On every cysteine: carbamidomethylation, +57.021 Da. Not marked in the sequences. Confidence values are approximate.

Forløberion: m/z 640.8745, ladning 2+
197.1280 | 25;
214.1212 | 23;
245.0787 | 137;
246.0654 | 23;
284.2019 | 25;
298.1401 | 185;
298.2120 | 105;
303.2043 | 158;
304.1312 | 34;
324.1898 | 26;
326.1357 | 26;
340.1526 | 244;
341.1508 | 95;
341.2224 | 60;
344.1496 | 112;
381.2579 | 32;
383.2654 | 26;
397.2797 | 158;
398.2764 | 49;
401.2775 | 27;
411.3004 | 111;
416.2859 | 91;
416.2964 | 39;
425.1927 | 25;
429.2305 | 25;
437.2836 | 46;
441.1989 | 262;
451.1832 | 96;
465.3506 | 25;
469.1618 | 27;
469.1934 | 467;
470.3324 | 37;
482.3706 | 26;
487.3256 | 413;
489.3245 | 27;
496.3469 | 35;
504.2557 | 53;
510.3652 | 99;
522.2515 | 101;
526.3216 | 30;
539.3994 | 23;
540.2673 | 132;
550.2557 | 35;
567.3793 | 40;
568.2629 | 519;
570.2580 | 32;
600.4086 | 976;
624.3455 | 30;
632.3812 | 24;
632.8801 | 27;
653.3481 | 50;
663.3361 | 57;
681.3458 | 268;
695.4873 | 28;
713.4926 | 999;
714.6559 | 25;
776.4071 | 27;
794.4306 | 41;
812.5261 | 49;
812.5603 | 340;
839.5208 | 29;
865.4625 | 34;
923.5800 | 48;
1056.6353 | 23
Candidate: (-17.03)-QLDEVIIALVGK (confident)
Monoisotopic mass: 1279.7388 Da
Precursor mass error: -3.4 ppm
Bonds covered: 8 of 11
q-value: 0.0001
Labelled peaks:
a2 197.13
DE internal 245.08
IIA internal 298.21
y3 303.20
b3 340.15
VIIA internal 397.28
y8-NH3(2+) 398.28
IIAL internal 411.30
y4 416.29
a4 441.20
b4-H2O 451.18
b4 469.19
y5 487.33
a5 540.27
b5-H2O 550.26
b5 568.26
y6 600.41
a6 653.35
b6-H2O 663.34
b6 681.35
y7 713.49
b7 794.43
y8 812.56
b8 865.46
y10 1056.64

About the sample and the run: Material from Adineta vaga was analysed. Sample conditions: material: whole animal soluble protein extract. Proteolysis: trypsin. The data come from timsTOF Pro.